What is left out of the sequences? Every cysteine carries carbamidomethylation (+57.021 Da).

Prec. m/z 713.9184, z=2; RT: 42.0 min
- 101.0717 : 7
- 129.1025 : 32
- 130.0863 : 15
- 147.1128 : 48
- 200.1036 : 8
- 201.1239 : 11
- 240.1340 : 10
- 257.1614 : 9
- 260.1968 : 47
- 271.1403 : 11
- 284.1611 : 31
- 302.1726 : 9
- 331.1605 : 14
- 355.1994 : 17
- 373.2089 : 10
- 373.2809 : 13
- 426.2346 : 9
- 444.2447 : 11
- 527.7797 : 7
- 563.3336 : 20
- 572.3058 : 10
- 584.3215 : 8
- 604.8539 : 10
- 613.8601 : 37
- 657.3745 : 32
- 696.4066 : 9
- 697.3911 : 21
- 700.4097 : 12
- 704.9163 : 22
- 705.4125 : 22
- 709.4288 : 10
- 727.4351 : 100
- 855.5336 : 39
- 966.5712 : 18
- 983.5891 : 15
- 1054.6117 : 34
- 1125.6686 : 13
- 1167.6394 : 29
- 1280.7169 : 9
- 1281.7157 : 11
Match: LSTAAQKPAGEIIK
Chance of being right: 0.99
Molecular formula: C63H111N17O20
Monoisotopic mass: 1425.8191 Da
Error: +2.2 ppm
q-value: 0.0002
From protein: Uncharacterized protein (WBGene00098367, A0A2A6C6W1)
Protein's organism: Pristionchus pacificus
Residues whose order the peaks leave open: P8-E11
Fragment ions: Imm-Q 101.0717 | y1-H2O 129.1025 | y1-NH3 130.0863 | y1 147.1128 | AQ internal 200.1036 | b2 201.1239 | QK internal 257.1614 | y2 260.1968 | AAQ internal 271.1403 | b3-H2O 284.1611 | b3 302.1726 | STAA internal 331.1605 | b4-H2O 355.1994 | b4 373.2089 | y3 373.2809 | b5-H2O 426.2346 | b5 444.2447 | b11^2+ 527.7797 | y11^2+ 563.3336 | b6 572.3058 | b12^2+ 584.3215 | y12-H2O^2+ 604.8539 | y12^2+ 613.8601 | y13^2+ 657.3745 | precursor-H2O^2+ 704.9163 | precursor-NH3^2+ 705.4125 | y7-H2O 709.4288 | y7 727.4351 | y8 855.5336 | y9-NH3 966.5712 | y9 983.5891 | y11 1125.6686 | b12 1167.6394 | b13 1280.7169 | b13 M+1 1281.7157

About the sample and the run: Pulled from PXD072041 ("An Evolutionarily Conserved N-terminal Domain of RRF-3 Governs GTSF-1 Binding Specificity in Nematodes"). Species listed for the study: Caenorhabditis briggsae and Pristionchus pacificus. The sample: material: whole animals (gravid adults); genotype: wild type; treatment: IgG control (rabbit IgG); time: adult; extract: immunoprecipitation. Proteolytic enzyme: trypsin. Fragmentation by HCD; spectra measured on Q Exactive Plus.